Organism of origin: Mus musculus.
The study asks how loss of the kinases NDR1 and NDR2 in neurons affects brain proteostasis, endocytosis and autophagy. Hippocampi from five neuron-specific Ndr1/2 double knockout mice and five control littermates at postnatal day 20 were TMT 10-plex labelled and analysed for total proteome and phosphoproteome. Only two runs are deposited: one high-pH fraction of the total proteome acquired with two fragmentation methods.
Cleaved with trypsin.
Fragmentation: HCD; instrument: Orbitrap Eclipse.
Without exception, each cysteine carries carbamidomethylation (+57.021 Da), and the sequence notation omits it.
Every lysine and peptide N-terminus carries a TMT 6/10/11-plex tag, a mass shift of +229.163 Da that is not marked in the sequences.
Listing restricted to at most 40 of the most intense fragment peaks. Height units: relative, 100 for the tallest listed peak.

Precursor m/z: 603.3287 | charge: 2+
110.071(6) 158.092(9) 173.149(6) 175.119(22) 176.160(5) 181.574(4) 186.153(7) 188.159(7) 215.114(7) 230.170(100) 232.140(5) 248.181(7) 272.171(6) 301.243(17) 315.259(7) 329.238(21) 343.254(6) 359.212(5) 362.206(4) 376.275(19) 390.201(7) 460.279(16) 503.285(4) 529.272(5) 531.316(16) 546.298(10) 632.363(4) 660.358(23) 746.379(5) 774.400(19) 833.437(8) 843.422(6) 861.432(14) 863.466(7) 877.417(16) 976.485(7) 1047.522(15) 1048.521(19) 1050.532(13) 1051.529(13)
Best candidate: VMAENSIGR, 99%
Modified residues: only the fixed ones
Chemical formula: C47[13C]4H89N14[15N]O16S
Matched intensity: 65%
Bonds covered: 8 of 8
Source protein: Neuronal cell adhesion molecule (Nrcam, Q810U4)
Residues: 715-723
Organism: Mus musculus
Residues the ladder does not order: none
Matched peaks:
110.071(6)(n/a) 158.092(9)(y1-NH3) 173.149(6)(n/a) 175.119(22)(y1) 176.160(5)(n/a) 181.574(4)(n/a) 186.153(7)(n/a) 188.159(7)(n/a) 215.114(7)(y2-NH3) 230.170(100)(intact tag) 232.140(5)(y2) 248.181(7)(n/a) 272.171(6)(n/a) 301.243(17)(a1) 315.259(7)(n/a) 329.238(21)(b1) 343.254(6)(n/a) 359.212(5)(n/a) 362.206(4)(n/a) 376.275(19)(n/a) 390.201(7)(n/a) 460.279(16)(b2) 503.285(4)(n/a) 529.272(5)(y5-NH3) 531.316(16)(b3) 546.298(10)(y5) 632.363(4)(a4) 660.358(23)(b4) 746.379(5)(y7) 774.400(19)(b5) 833.437(8)(a6) 843.422(6)(b6-H2O) 861.432(14)(b6) 863.466(7)(n/a) 877.417(16)(y8) 976.485(7)(n/a) 1047.522(15)(n/a) 1048.521(19)(n/a) 1050.532(13)(n/a) 1051.529(13)(n/a)